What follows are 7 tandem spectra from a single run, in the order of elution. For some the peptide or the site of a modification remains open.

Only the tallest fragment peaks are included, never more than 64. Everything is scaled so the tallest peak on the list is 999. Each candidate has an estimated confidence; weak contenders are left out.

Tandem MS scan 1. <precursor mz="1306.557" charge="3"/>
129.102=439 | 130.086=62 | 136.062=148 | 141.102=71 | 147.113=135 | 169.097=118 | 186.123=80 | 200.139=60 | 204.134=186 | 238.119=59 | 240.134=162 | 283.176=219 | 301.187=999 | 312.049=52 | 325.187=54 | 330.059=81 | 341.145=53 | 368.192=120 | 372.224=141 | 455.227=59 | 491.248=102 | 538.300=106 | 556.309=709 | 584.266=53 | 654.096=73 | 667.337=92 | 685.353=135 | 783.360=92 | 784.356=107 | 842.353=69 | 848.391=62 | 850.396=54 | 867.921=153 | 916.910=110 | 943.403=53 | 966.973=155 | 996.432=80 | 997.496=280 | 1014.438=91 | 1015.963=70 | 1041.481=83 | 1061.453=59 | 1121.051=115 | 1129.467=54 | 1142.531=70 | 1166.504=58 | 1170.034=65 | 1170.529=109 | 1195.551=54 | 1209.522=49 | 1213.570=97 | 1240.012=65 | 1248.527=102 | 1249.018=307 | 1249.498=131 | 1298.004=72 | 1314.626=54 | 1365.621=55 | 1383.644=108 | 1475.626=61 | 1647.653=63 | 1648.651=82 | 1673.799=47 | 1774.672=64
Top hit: AKPAAQSEEETATS(ph)PAAS(ph)PTPQSAERS(ph)PSQEPSAPGK
Confidence: fair
Could also be: AKPAAQSEEETATS(ph)PAAS(ph)PTPQS(ph)AERSPSQEPSAPGK (speculative)
The site of the modification is ambiguous.
Marked peaks, assuming the first: 147.113 y1; 204.134 y2; 301.187 y3; 372.224 y4; 556.309 y6; 685.353 y7; 997.496 y10; 916.910 y17++; 1015.963 y19++; 200.139 b2; 1041.481 b10; 1142.531 b11; 1213.570 b12; 1314.626 b13; 129.102 y1-H2O; 130.086 y1-NH3; 186.123 y2-H2O; 283.176 y3-H2O; 538.300 y6-H2O; 667.337 y7-H2O; 867.921 y17-H3PO4++; 966.973 y19-H3PO4++; 1170.034 y23-H3PO4++; 1195.551 b12-H2O; 1383.644 b14-H3PO4; 141.102 int. PA-CO; 169.097 int. PA; 240.134 int. PAA; 368.192 int. PAAQ; 455.227 int. PAAQS; 584.266 int. PAAQSE; 1170.529 y23-H3PO4++ 13C

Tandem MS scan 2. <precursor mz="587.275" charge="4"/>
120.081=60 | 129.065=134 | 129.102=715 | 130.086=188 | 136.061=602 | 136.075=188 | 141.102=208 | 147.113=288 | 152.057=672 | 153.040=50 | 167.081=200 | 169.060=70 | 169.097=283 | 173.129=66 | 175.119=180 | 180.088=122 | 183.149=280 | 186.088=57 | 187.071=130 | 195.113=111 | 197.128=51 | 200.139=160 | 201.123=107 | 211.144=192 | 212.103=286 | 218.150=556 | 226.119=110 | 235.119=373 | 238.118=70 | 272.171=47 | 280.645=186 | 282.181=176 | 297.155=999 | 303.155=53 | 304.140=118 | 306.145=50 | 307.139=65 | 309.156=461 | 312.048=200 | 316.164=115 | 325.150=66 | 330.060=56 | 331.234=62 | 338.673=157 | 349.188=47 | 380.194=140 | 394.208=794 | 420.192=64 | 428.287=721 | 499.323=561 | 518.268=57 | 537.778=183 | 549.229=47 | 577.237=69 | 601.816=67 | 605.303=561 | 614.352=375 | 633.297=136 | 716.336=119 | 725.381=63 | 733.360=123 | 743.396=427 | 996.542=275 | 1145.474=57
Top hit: PAQPPNAGESPHS(ph)PGVEDAPIAK
Confidence: fair
Could also be: PAQPPNAGES(ph)PHSPGVEDAPIAK (speculative)
The site of the modification is ambiguous.
Marked peaks, assuming the first: 147.113 y1; 218.150 y2; 331.234 y3; 428.287 y4; 499.323 y5; 614.352 y6; 743.396 y7; 996.542 y10; 169.097 b2; 297.155 b3; 394.208 b4; 605.303 b6; 733.360 b8; 129.102 y1-H2O; 130.086 y1-NH3; 200.139 y2-H2O; 201.123 y2-NH3; 725.381 y7-H2O; 601.816 y12-H3PO4++; 716.336 b8-NH3; 141.102 a2; 129.065 int. AG; 169.060 int. GE-H2O; 183.149 int. PI-CO; 186.088 int. NA; 187.071 int. GE; 195.113 int. PP; 211.144 int. PI; 212.103 int. PN; 226.119 int. QP; 235.119 int. PH; 282.181 int. API; 309.156 int. PPN; 380.194 int. PPNA

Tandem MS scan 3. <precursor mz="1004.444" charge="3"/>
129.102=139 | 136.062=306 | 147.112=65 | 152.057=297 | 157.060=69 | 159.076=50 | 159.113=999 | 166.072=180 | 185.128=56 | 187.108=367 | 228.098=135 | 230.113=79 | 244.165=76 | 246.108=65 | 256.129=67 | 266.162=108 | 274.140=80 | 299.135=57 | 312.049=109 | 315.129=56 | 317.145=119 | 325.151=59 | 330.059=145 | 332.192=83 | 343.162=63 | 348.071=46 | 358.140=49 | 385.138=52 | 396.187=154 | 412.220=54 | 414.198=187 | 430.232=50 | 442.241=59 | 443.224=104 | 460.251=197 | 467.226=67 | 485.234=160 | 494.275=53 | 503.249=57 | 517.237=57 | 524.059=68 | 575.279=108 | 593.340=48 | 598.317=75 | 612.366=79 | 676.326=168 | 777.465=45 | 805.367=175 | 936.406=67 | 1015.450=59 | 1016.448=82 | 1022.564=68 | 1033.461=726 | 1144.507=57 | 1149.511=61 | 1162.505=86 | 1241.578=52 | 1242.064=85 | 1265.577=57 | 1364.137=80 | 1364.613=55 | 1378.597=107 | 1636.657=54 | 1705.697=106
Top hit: SVSSAALVEVHKS(ph)EESEEPMETDQNAK
Confidence: fair
Could also be: SVSSAALVEVHKSEES(ph)EEPMETDQNAK (speculative)
The site of the modification is ambiguous.
Marked peaks, assuming the first: 147.112 y1; 332.192 y3; 460.251 y4; 575.279 y5; 676.326 y6; 805.367 y7; 936.406 y8; 1033.461 y9; 517.237 y9++; 1162.505 y10; 1636.657 y14; 187.108 b2; 274.140 b3; 503.249 b6; 129.102 y1-H2O; 442.241 y4-H2O; 443.224 y4-NH3; 1015.450 y9-H2O; 1705.697 y15-H3PO4; 1149.511 y20-H3PO4++; 1241.578 y22-H3PO4++; 1364.137 y25-H3PO4++; 256.129 b3-H2O; 343.162 b4-H2O; 414.198 b5-H2O; 485.234 b6-H2O; 598.317 b7-H2O; 159.113 a2; 159.076 int. SA; 185.128 int. AL; 228.098 int. SSA-H2O; 230.113 int. SAA; 246.108 int. SSA; 266.162 int. HK; 317.145 int. SSAA; 358.140 int. EPM; 494.275 int. EVHK

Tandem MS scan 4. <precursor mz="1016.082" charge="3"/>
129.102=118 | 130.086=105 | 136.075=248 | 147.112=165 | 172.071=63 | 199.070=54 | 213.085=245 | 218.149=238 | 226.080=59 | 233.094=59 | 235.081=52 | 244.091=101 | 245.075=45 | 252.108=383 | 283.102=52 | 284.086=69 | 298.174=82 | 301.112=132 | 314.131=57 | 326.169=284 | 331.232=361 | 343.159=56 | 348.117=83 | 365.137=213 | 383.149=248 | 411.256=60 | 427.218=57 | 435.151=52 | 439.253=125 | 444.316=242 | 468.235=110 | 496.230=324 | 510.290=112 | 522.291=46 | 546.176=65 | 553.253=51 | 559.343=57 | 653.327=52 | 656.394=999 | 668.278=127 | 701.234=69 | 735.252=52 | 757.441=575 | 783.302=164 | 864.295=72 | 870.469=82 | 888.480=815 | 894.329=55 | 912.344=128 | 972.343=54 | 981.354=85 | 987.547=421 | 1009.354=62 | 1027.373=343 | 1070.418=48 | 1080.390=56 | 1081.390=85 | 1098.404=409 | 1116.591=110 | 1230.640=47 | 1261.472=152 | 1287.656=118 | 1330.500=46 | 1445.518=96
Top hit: HNMIGDDEDAYSDS(ph)EGNEVMTPDILAK
Confidence: tentative
Could also be: HNMIGDDEDAYS(ph)DSEGNEVMTPDILAK (speculative)
The site of the modification is ambiguous.
Marked peaks, assuming the first: 147.112 y1; 218.149 y2; 331.232 y3; 444.316 y4; 559.343 y5; 656.394 y6; 757.441 y7; 888.480 y8; 987.547 y9; 1116.591 y10; 1230.640 y11; 1287.656 y12; 252.108 b2; 383.149 b3; 496.230 b4; 553.253 b5; 668.278 b6; 783.302 b7; 912.344 b8; 1027.373 b9; 1098.404 b10; 1261.472 b11; 129.102 y1-H2O; 130.086 y1-NH3; 870.469 y8-H2O; 235.081 b2-NH3; 365.137 b3-H2O; 894.329 b8-H2O; 1009.354 b9-H2O; 1080.390 b10-H2O; 1081.390 b10-NH3; 1330.500 b12-H2O; 1445.518 b13-H2O; 981.354 b18-H3PO4++; 468.235 a4; 1070.418 a10; 172.071 int. GN; 213.085 int. PD; 226.080 int. NE-H2O; 233.094 int. MT; 244.091 int. NE; 245.075 int. DE; 283.102 int. EGN-H2O; 301.112 int. EGN; 314.131 int. TPD; 326.169 int. PDI; 343.159 int. NEV; 427.218 int. TPDI; 439.253 int. PDIL; 510.290 int. PDILA; 136.075 imm Y

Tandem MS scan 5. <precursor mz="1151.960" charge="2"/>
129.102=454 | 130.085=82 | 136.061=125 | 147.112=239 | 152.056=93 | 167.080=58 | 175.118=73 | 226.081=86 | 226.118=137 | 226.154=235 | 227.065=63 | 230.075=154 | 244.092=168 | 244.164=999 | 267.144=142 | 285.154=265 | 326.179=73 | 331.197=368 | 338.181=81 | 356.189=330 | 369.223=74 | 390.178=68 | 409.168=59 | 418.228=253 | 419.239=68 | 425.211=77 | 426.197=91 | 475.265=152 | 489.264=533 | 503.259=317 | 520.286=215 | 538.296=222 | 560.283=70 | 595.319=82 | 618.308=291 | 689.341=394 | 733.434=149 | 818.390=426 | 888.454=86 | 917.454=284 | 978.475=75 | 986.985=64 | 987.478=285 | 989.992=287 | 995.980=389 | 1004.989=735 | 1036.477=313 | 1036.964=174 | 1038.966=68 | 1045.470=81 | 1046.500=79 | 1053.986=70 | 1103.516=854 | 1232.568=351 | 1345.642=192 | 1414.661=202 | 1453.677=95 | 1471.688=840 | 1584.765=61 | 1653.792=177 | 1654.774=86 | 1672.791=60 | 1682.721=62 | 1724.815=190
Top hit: S(ph)SKAS(ph)LGS(ph)LEGEVEAEASSPK
Confidence: tentative
Could also be: SS(ph)KAS(ph)LGS(ph)LEGEVEAEASSPK (tentative)
The site of the modification is ambiguous.
Marked peaks, assuming the first: 147.112 y1; 244.164 y2; 331.197 y3; 418.228 y4; 489.264 y5; 618.308 y6; 689.341 y7; 818.390 y8; 917.454 y9; 1046.500 y10; 1103.516 y11; 1232.568 y12; 1345.642 y13; 1682.721 y16; 129.102 y1-H2O; 130.085 y1-NH3; 226.154 y2-H2O; 1414.661 y14-H3PO4; 1471.688 y15-H3PO4; 1584.765 y16-H3PO4; 285.154 b3-H3PO4; 356.189 b4-H3PO4

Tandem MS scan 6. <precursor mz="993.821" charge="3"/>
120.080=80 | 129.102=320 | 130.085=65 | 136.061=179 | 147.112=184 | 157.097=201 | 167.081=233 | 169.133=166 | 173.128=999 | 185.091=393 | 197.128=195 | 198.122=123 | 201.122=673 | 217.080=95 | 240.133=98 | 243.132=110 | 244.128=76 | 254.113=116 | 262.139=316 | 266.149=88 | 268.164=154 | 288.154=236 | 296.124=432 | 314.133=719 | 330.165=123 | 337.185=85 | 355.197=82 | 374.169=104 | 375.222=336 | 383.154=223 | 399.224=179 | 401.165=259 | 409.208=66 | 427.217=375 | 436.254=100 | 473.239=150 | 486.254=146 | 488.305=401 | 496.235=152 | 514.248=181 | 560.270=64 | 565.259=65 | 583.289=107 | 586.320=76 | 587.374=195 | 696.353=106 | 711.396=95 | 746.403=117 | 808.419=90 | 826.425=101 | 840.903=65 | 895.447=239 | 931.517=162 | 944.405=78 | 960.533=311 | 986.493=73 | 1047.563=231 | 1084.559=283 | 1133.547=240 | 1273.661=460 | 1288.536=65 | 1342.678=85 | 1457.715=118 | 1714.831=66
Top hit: SLSPSELPVASVEKDS(ph)PESPFEVIIDK
Confidence: good
Mods: phosphorylation on S16
Marked peaks: 147.112 y1; 262.139 y2; 375.222 y3; 488.305 y4; 587.374 y5; 960.533 y8; 1047.563 y9; 1273.661 y11; 1133.547 y20++; 201.122 b2; 288.154 b3; 129.102 y1-H2O; 130.085 y1-NH3; 244.128 y2-H2O; 1342.678 y12-H3PO4; 1457.715 y13-H3PO4; 1714.831 y15-H3PO4; 986.493 y18-H3PO4++; 1084.559 y20-H3PO4++; 696.353 b7-H2O; 173.128 a2; 157.097 int. SP-CO; 167.081 int. SP-H2O; 169.133 int. PV-CO; 185.091 int. SP; 197.128 int. PV; 217.080 int. SE; 243.132 int. EL; 268.164 int. PVA; 296.124 int. PSE-H2O; 314.133 int. PSE; 330.165 int. SEL; 355.197 int. PVAS; 374.169 int. PFE; 401.165 int. SPSE; 427.217 int. PSEL; 473.239 int. PFEV; 586.320 int. PFEVI; 120.080 imm F

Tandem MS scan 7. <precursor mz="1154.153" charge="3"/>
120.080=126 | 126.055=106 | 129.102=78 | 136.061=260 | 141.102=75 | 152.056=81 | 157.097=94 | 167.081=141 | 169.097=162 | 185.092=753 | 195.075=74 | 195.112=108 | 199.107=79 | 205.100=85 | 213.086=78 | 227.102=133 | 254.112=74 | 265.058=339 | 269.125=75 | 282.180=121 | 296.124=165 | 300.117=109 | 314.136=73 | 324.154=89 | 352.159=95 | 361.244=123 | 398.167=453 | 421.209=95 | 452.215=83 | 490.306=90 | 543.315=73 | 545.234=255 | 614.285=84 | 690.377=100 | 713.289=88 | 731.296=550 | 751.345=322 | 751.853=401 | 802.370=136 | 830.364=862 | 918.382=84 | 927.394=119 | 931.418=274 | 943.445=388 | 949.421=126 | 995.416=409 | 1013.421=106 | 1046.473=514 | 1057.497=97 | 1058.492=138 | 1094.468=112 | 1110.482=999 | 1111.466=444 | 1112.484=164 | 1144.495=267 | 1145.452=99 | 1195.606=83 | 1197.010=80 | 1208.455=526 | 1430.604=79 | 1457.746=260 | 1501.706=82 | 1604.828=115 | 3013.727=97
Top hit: PAGGDFGEVLNSTANATS(ph)TM(ox)TTEPPPEQMTESP
Confidence: speculative
Could also be: PAGGDFGEVLNSTANATSTM(ox)T(ph)TEPPPEQMTESP (speculative); PAGGDFGEVLNSTANATSTM(ox)TT(ph)EPPPEQMTESP (speculative); PAGGDFGEVLNSTANATST(ph)M(ox)TTEPPPEQMTESP (speculative)
The site of the modification is ambiguous.
Marked peaks, assuming the first: 918.382 y8; 1112.484 y10; 169.097 b2; 398.167 b5; 545.234 b6; 731.296 b8; 830.364 b9; 943.445 b10; 1057.497 b11; 1501.706 b16; 185.092 y2-H2O; 314.136 y3-H2O; 1094.468 y10-H2O; 713.289 b8-H2O; 141.102 a2; 802.370 a9; 324.154 int. EPP; 421.209 int. EPPP; 452.215 int. PPEQ; 120.080 imm F

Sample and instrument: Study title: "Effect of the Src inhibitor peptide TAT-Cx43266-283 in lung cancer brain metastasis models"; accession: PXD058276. Species of origin: Mus musculus. Lysis in 8 M urea/HEPES with phosphatase inhibitors, reduction with DTT, alkylation with iodoacetamide, immobilized trypsin digestion, AssayMAP Bravo desalting and TiO2 phosphopeptide enrichment; LC-MS/MS on a Q Exactive. For digestion, trypsin was used. Spectra were acquired on Q Exactive.